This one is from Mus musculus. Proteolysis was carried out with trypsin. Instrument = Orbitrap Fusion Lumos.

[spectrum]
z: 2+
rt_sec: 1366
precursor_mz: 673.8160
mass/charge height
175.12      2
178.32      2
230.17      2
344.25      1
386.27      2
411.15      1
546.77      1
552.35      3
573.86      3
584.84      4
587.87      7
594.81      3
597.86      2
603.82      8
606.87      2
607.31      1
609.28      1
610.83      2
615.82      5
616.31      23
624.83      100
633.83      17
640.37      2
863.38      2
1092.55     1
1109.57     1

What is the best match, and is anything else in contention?
[TMT6plex]-RQGS[Phospho]VVC[Methylthio]SR
Assignment confidence: 0.99

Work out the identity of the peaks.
{"175.12": "y(1)", "230.17": "intact tag", "386.27": "b(1)", "411.15": "y(3)", "609.28": "y(5)", "624.83": "parent-H3PO4^2+", "640.37": "b(4)-H3PO4", "863.38": "y(8)-H3PO4"}

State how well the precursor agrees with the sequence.
The calculated value is m/z 673.8172, and the resulting error is -1.8 ppm.

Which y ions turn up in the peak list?
y1, y3 and y5.